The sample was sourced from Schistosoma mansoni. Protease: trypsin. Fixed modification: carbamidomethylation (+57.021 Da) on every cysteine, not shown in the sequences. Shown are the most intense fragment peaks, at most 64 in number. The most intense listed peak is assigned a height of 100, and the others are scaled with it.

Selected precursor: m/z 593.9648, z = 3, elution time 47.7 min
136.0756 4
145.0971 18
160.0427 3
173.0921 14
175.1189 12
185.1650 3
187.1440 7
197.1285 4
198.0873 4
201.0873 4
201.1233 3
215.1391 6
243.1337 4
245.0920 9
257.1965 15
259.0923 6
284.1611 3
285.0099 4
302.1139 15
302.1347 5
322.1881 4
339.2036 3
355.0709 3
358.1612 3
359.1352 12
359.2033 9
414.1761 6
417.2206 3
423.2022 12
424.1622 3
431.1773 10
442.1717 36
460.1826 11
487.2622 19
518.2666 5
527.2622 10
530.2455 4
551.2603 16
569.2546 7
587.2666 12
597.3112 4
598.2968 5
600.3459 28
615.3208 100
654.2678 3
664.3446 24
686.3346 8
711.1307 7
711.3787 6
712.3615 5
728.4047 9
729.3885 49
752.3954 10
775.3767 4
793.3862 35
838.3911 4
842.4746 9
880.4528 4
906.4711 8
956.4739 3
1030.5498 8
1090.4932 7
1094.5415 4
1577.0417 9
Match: TAEEVGVSTIELQTM[Oxidation]R [secure]
PTMs: oxidation on M15; Chemical formula: C73H126N20O29S; Intensity explained: 47%; Backbone bonds with an ion: 12 of 15; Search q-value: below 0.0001; Order not fixed by the main ion series: T1-A2, S8-T9, T14-M15
Peak labels:
136.0756 4 none
145.0971 18 a(2)
160.0427 3 none
173.0921 14 b(2)
175.1189 12 y(1)
185.1650 3 none
187.1440 7 none
197.1285 4 none
198.0873 4 none
201.0873 4 none
201.1233 3 none
215.1391 6 none
243.1337 4 none
245.0920 9 none
257.1965 15 none
259.0923 6 none
284.1611 3 none
285.0099 4 none
302.1139 15 none
302.1347 5 b(3)
322.1881 4 none
339.2036 3 none
355.0709 3 none
358.1612 3 internal EEV
359.1352 12 none
359.2033 9 y(3)-64
414.1761 6 none
417.2206 3 none
423.2022 12 y(3)
424.1622 3 none
431.1773 10 b(4)
442.1717 36 none
460.1826 11 none
487.2622 19 y(4)-64
518.2666 5 none
527.2622 10 none
530.2455 4 b(5)
551.2603 16 y(4)
569.2546 7 b(6)-18
587.2666 12 b(6)
597.3112 4 y(10)^2
598.2968 5 none
600.3459 28 y(5)-64
615.3208 100 none
654.2678 3 none
664.3446 24 y(5)
686.3346 8 b(7)
711.1307 7 none
711.3787 6 none
712.3615 5 none
728.4047 9 none
729.3885 49 y(6)-64
752.3954 10 none
775.3767 4 y(6)-18
793.3862 35 y(6)
838.3911 4 none
842.4746 9 y(7)-64
880.4528 4 none
906.4711 8 y(7)
956.4739 3 none
1030.5498 8 y(9)-64
1090.4932 7 none
1094.5415 4 y(9)
1577.0417 9 none